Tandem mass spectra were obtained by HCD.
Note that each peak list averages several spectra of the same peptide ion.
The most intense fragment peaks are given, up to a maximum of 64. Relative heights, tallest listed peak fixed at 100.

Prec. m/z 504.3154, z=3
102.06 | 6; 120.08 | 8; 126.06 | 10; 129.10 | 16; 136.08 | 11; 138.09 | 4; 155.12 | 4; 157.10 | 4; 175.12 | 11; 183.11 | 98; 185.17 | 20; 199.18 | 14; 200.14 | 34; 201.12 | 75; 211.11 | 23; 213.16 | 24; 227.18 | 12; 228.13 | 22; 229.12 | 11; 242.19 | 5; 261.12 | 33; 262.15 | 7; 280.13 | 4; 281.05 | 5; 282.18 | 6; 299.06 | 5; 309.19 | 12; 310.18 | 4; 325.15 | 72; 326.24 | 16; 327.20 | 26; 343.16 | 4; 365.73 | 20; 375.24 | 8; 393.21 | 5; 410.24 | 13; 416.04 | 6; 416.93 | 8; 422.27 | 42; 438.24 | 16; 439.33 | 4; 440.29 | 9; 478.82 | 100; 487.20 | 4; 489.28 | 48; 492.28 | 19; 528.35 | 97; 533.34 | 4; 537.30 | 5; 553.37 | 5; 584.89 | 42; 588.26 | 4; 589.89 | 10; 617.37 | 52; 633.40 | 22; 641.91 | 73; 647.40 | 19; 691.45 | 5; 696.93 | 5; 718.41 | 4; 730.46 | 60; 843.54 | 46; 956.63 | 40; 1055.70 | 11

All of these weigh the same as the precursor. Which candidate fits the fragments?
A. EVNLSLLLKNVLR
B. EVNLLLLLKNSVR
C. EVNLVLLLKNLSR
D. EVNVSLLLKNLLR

C, EVNLVLLLKNLSR. Per candidate, the matched b and y ions number 8 for A, 8 for B, 19 for C and 6 for D.

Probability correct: 0.99
Fragment ions: 102.06 (a1), 175.12 (y1), 185.17 (LV-CO internal), 199.18 (LL-CO internal), 200.14 (NL-CO internal), 201.12 (a2), 211.11 (b2-H2O), 213.16 (LV internal), 227.18 (LL internal), 228.13 (NL internal), 229.12 (b2), 242.19 (LK internal), 262.15 (y2), 309.19 (y5++), 325.15 (b3-H2O), 326.24 (LVL internal), 327.20 (VNL internal), 343.16 (b3), 365.73 (y6++), 375.24 (y3), 422.27 (y7++), 438.24 (b4-H2O), 439.33 (LVLL internal), 440.29 (NLVL internal), 478.82 (y8++), 489.28 (y4), 528.35 (y9++), 537.30 (b5-H2O), 584.89 (y10++), 617.37 (y5), 633.40 (y11-NH3++), 641.91 (y11++), 691.45 (y12++), 730.46 (y6), 843.54 (y7), 956.63 (y8), 1055.70 (y9)